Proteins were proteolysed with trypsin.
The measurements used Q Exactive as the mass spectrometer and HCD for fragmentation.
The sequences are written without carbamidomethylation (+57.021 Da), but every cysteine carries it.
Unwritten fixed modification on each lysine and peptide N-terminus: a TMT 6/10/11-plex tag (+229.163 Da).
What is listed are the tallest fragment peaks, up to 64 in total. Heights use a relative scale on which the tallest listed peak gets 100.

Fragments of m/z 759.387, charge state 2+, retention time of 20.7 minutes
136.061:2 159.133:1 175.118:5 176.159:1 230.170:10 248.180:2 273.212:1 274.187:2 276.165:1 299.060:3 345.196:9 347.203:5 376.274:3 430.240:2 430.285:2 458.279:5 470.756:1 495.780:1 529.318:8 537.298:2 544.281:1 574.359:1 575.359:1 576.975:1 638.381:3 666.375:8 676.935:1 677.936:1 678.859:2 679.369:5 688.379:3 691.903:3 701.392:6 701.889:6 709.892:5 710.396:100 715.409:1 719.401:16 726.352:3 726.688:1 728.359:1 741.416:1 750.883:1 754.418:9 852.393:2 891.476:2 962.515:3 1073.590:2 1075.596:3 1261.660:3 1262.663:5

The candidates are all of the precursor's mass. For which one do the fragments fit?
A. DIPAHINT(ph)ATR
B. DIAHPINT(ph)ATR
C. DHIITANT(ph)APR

Chosen: B (DIAHPINT(ph)ATR).

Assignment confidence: almost certain
Peak labels: 175.12 y1 | 230.17 whole tag | 276.17 y2 | 345.20 b1 | 347.20 y3 | 430.24 y4-H3PO4 | 430.29 a2 | 458.28 b2 | 495.78 b7 2+ | 529.32 b3 | 537.30 b8-H3PO4 2+ | 544.28 y5-H3PO4 | 638.38 a4 | 666.38 b4 | 710.40 parent-H3PO4 2+ | 754.42 y7-H3PO4 | 852.39 y7 | 891.48 y8-H3PO4 | 962.52 y9-H3PO4 | 1073.59 b8-H3PO4 | 1075.60 y10-H3PO4